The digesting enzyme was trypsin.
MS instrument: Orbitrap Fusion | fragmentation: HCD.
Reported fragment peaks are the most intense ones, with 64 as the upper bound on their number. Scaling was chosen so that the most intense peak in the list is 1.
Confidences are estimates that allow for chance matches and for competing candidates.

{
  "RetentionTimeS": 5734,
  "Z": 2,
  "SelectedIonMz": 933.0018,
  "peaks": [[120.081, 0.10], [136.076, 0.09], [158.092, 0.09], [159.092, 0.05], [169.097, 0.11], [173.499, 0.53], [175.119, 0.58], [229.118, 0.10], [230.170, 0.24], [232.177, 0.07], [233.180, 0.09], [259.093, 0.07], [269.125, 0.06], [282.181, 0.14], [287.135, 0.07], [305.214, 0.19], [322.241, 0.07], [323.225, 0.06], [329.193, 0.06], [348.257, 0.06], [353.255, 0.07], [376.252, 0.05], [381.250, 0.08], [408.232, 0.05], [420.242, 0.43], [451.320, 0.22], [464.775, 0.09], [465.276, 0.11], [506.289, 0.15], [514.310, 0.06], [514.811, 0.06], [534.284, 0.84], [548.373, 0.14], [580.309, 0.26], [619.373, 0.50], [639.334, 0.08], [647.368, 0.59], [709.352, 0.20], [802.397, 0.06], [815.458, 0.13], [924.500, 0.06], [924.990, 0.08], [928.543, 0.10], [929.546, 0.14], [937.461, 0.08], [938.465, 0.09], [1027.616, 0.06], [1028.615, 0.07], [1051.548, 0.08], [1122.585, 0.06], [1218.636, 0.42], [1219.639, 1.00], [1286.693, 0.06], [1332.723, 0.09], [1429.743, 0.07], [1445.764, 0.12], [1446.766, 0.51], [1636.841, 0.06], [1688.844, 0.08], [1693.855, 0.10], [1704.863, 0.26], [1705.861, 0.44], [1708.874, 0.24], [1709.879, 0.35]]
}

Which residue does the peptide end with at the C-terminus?
R, arginine.

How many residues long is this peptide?
Peptide length = 13 residues.

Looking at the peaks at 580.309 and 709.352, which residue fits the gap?
Between the peaks lies a gap of 129.043, matching glutamate (E), for which the residue mass is 129.043.

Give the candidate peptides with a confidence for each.
[+304.2071]-DNIPALVEEYLER
Certainty: secure

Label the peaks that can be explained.
immonium Y at 136.08 | y1-NH3+ at 158.09 | internal PA at 169.10 | y1+ at 175.12 | internal VE at 229.12 | internal EE at 259.09 | internal IPA at 282.18 | y2-NH3+ at 287.14 | intact tag at 305.21 | internal PALV at 381.25 | b1+ at 420.24 | a2+ at 506.29 | b2+ at 534.28 | y4+ at 580.31 | a3+ at 619.37 | internal PALVEE at 639.33 | b3+ at 647.37 | y5+ at 709.35 | b5+ at 815.46 | b6+ at 928.54 | y7+ at 937.46 | y7+ 13C at 938.47 | b7+ at 1027.62 | b7+ 13C at 1028.62 | y10+ at 1218.64 | y12+ at 1445.76

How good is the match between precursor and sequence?
The m/z should be 933.0024 in theory, so the error is -0.7 ppm.

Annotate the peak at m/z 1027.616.
The m/z 1027.616 peak is b7+, meaning the first 7 residues (DNIPALV), charge 1+.